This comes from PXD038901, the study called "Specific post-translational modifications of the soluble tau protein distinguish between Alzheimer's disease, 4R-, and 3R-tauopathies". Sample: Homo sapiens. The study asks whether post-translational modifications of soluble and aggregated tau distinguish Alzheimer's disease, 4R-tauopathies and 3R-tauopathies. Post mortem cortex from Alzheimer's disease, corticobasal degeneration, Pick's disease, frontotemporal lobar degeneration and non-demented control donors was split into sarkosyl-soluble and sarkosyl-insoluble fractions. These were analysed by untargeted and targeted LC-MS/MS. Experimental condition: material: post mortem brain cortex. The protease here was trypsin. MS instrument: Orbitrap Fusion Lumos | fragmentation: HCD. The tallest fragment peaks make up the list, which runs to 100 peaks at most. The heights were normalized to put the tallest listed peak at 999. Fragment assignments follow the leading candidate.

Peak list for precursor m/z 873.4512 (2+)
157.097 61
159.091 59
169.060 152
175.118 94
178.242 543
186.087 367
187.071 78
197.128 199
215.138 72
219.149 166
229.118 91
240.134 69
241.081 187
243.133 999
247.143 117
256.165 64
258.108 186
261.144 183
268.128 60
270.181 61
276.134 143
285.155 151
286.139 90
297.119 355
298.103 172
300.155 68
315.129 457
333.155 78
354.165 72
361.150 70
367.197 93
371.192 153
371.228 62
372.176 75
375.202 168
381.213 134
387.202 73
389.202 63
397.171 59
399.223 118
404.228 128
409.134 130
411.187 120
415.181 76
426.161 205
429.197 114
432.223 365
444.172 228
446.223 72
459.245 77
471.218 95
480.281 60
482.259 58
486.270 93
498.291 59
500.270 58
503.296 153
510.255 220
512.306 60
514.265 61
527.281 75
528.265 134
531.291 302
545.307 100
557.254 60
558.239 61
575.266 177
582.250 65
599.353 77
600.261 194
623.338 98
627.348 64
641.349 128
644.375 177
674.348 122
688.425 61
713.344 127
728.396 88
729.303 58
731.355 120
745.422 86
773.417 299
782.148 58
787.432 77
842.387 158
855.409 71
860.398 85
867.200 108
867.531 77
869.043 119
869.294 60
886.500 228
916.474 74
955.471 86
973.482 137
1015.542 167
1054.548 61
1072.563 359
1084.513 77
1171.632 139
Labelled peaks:
261.144: y2+
389.202: y3+
446.223: y4+
575.266: y5+
731.355: y7+
860.398: y8+
973.482: y9+
247.143: b2+
375.202: b3+
432.223: b4+
531.291: b5+
644.375: b6+
773.417: b7+
886.500: b8+
1015.542: b9+
1072.563: b10+
1171.632: b11+
243.133: y2-H2O+
371.192: y3-H2O+
372.176: y3-NH3+
429.197: y4-NH3+
557.254: y5-H2O+
558.239: y5-NH3+
713.344: y7-H2O+
842.387: y8-H2O+
955.471: y9-H2O+
1084.513: y10-H2O+
514.265: b5-NH3+
627.348: b6-NH3+
1054.548: b10-H2O+
219.149: a2+
404.228: a4+
503.296: a5+
745.422: a7+
157.097: internal-GV
169.060: internal-EG-H2O
186.087: internal-QG
187.071: internal-EG
229.118: internal-VE
258.108: internal-QE
268.128: internal-EGV-H2O
270.181: internal-GVL
276.134: internal-FQ
285.155: internal-QGV
286.139: internal-EGV
297.119: internal-EGQ-H2O
300.155: internal-LEG
315.129: internal-EGQ
333.155: internal-FQG
399.223: internal-GVLE
415.181: internal-EGVE
444.172: internal-EGQE
Proposed peptides:
1) VFQGVLELEGVEGQEL	99%
Modified residues: none
Formula: C78H124N18O27
Theoretical neutral mass: 1744.8883 Da
Precursor mass error: -0.3 ppm
Explained intensity: 63%
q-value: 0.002
Species: Homo sapiens
Cleavage: one end was not made by the enzyme